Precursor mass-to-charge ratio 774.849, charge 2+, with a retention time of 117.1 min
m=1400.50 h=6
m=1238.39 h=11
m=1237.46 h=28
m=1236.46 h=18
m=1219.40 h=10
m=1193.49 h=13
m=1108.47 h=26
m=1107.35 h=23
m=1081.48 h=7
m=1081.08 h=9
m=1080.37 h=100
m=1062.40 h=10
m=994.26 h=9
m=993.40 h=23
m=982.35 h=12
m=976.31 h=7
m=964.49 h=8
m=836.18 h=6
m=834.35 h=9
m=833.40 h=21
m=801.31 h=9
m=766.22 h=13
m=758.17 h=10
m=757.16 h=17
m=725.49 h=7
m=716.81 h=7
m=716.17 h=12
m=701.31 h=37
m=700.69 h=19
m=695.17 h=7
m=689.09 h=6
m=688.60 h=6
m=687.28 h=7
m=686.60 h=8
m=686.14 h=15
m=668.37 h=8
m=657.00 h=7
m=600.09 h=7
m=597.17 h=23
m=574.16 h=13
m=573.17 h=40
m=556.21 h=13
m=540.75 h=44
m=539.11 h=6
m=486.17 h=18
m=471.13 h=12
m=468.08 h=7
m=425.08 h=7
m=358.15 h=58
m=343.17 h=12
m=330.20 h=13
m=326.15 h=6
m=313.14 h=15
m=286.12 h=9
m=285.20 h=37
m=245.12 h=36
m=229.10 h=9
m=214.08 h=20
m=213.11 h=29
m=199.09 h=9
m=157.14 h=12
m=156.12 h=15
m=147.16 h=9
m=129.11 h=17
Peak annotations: {"a2+": 129.11, "y1+": 156.12, "y2+": 213.11, "b3+": 214.08, "a4+": 285.20, "b4+": 313.14, "y3+": 326.15, "b5-NH3+": 425.08, "y4-H2O+": 468.08, "y4+": 486.17, "b6-NH3+": 539.11, "b6+": 556.21, "y5+": 573.17, "y5+ M+1": 574.16, "y6+": 686.14, "b7+": 716.17, "y13++": 725.49, "y7+": 833.40, "y7+ M+1": 834.35, "b9+": 976.31, "y8+": 993.40, "y8+ M+1": 994.26, "y9+": 1107.35, "y10-NH3+": 1219.40, "y10+": 1236.46}
Shortlist:
* VGGVENC(cam)FLSC(cam)LGH - confident, 99%
Theoretical neutral mass: 1547.6861 Da | Explained intensity: 38% | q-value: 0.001 | Organism: Mus musculus | Specificity: one end was not made by the enzyme | Residues whose order the peaks leave open: none

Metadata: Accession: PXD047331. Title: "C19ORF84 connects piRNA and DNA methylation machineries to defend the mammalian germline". Source organism: Mus musculus. enzyme=trypsin. The peptide ions were fragmented by HCD; the mass spectrometer was Orbitrap Fusion Lumos. The fragment scans are low resolution (about ±0.5 m/z).